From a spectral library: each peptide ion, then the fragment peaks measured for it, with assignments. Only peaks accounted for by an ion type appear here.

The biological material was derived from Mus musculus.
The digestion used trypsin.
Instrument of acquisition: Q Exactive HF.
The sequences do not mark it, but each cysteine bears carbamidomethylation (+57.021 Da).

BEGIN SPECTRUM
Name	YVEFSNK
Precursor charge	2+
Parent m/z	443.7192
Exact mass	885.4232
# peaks
• 72.081[124] "Imm-V"
• 120.081[57] "Imm-F"
• 129.100[351] "y1-H2O+"
• 136.075[1000] "Imm-Y"
• 235.145[418] "a2+"
• 244.126[29] "y2-NH3+"
• 261.155[85] "y2+"
• 263.139[40] "b2+"
• 331.161[31] "y3-NH3+"
• 348.187[115] "y3+"
• 392.178[24] "b3+"
• 477.248[14] "y4-H2O+"
• 478.233[11] "y4-NH3+"
• 495.253[54] "y4+"
• 606.287[21] "y5-H2O+"
• 624.298[25] "y5+"
END SPECTRUM
Confidence: fairly high